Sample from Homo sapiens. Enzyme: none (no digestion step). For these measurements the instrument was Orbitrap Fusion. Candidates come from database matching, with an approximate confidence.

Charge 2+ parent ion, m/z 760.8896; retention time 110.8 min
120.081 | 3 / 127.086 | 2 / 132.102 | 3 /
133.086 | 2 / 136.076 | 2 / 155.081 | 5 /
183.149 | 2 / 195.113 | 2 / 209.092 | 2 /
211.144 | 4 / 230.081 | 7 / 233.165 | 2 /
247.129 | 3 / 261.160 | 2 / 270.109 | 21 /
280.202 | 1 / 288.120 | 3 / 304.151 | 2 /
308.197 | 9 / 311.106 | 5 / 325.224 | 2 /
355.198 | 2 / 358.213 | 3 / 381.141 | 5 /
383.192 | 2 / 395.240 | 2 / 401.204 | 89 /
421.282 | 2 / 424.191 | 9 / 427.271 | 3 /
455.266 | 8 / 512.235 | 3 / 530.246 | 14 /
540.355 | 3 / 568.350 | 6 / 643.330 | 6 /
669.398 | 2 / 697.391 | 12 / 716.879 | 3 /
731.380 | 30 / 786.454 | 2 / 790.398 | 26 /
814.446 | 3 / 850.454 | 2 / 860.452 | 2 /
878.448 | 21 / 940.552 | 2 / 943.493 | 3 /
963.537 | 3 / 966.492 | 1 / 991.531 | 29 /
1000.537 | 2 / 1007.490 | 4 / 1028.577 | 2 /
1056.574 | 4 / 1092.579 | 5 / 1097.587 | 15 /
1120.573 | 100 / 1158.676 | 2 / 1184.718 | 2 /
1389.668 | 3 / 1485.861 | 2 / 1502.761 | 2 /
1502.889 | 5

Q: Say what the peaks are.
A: 120.081 immonium F, 127.086 PG-CO internal, 132.102 y1, 136.076 immonium Y, 155.081 PG internal, 183.149 LP-CO internal, 195.113 PP internal, 211.144 LP internal, 233.165 LF-CO internal, 247.129 y2, 261.160 LF internal, 270.109 PGD internal, 304.151 y3, 308.197 LPP internal, 311.106 b2, 358.213 PLF internal, 383.192 y4-H2O, 401.204 y4, 421.282 LPPL internal, 424.191 b3, 455.266 PPLF internal, 512.235 y5-H2O, 530.246 y5, 568.350 PPLFL internal, 643.330 y6, 697.391 PPLFLE internal, 731.380 b6, 790.398 y7, 814.446 b7-CH4SO, 850.454 a7, 878.448 b7, 963.537 a8, 991.531 b8, 1000.537 y9, 1056.574 b9-CH4SO, 1092.579 a9, 1097.587 y10, 1120.573 b9, 1389.668 b12

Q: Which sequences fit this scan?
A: YM[Oxidation]LPPLFLEPGDL
Confidence in the match: 99%

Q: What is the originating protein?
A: Cytochrome c oxidase subunit 2 (MT-CO2, P00403), residues 121 to 133.

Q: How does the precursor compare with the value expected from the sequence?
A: Theoretical m/z 760.8889; mass error +0.9 ppm.